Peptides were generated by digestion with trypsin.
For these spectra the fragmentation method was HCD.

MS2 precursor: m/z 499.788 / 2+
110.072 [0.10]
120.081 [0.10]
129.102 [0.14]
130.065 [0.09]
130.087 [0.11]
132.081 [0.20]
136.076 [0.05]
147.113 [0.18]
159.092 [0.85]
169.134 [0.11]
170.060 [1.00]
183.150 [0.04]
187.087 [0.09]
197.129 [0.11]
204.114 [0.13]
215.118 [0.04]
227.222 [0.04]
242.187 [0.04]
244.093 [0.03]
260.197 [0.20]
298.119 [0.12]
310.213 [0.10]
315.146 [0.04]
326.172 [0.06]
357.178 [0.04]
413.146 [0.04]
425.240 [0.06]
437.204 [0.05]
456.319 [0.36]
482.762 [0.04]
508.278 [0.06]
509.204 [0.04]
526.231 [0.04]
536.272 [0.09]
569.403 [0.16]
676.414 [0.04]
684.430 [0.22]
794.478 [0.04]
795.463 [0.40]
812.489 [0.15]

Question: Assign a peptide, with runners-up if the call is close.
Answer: WQDLPVLK (0.99)

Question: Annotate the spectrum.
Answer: 159.092 imm(W); 795.463 y_7-NH3; 456.319 y_4; 684.430 y_6; 260.197 y_2; 147.113 y_1; 569.403 y_5; 812.489 y_7; 129.102 y_1-H2O; 298.119 b_2-NH3; 169.134 int PV-CO; 197.129 int PV; 130.087 y_1-NH3; 310.213 int LPV; 425.240 int DLPV; 326.172 int DLP; 315.146 b_2; 413.146 b_3-NH3; 526.231 b_4-NH3; 794.478 y_7-H2O; 242.187 y_2-H2O; 357.178 int QDL; 244.093 int QD

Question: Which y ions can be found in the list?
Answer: y1, y2, y4, y5, y6 and y7.

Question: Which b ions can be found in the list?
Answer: b2.

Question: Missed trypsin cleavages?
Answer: It has none.

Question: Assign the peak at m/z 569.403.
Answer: m/z 569.403 is identified as y_5, representing the last 5 residues (LPVLK), charge 1+.